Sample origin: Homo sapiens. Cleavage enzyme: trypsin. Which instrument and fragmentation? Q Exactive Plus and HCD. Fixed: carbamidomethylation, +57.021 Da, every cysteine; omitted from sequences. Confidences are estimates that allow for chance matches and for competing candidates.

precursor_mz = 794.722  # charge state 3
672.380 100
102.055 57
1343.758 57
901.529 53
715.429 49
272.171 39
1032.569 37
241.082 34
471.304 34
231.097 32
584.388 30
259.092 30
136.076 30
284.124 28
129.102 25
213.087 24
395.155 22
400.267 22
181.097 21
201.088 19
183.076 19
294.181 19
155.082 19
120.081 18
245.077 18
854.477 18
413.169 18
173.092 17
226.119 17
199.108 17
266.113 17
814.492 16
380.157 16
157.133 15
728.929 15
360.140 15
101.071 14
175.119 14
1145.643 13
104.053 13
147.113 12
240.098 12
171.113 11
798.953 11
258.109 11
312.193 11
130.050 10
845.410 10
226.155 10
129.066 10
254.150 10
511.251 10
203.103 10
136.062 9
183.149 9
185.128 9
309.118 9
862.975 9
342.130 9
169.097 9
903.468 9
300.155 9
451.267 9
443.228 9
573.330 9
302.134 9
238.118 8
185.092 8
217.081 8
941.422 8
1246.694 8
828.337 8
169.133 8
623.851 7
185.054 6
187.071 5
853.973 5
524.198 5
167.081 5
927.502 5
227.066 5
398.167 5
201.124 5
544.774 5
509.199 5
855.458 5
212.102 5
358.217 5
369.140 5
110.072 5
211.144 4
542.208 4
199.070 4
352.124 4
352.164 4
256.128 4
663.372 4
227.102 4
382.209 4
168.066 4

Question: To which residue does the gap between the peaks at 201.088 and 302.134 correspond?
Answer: The gap amounts to 101.046; the matching residue is threonine (T) at residue mass 101.048.

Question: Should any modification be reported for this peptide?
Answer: Yes, namely phosphorylation on S7.

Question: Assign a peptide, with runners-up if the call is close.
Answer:
1) EATEEQS[Phospho]ALPTLMSVMLAKPR, 99%

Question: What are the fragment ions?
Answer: 175.119 [y1 +R], 272.171 [y2 +P], 400.267 [y3 +K], 471.304 [y4 +A], 584.388 [y5 +L], 715.429 [y6 +M], 358.217 [y6²⁺], 814.492 [y7 +V], 901.529 [y8 +S], 451.267 [y8²⁺], 1032.569 [y9 +M], 1145.643 [y10 +L], 573.330 [y10²⁺], 1246.694 [y11 +T], 623.851 [y11²⁺], 1343.758 [y12 +P], 672.380 [y12²⁺], 728.929 [y13²⁺ +L], 201.088 [b2 +EA], 302.134 [b3 +T], 663.372 [y12-H2O²⁺], 798.953 [y15-H3PO4²⁺], 862.975 [y16-H3PO4²⁺], 927.502 [y17-H3PO4²⁺], 183.076 [b2-H2O], 284.124 [b3-H2O], 413.169 [b4-H2O], 542.208 [b5-H2O], 828.337 [b8-H3PO4], 941.422 [b9-H3PO4], 102.055 [a1], 173.092 [a2], 157.133 [int AL-CO], 171.113 [int PT-CO], 181.097 [int PT-H2O], 183.149 [int LP-CO], 185.128 [int AL], 199.108 [int PT], 203.103 [int TE-CO], 211.144 [int LP], 213.087 [int TE-H2O], 226.155 [int KP], 231.097 [int TE], 240.098 [int EQ-H2O], 241.082 [int EE-H2O], 258.109 [int EQ], 259.092 [int EE], 294.181 [int LPT-H2O], 312.193 [int LPT], 342.130 [int TEE-H2O], 360.140 [int TEE], 101.071 [imm(Q)], 104.053 [imm(M)]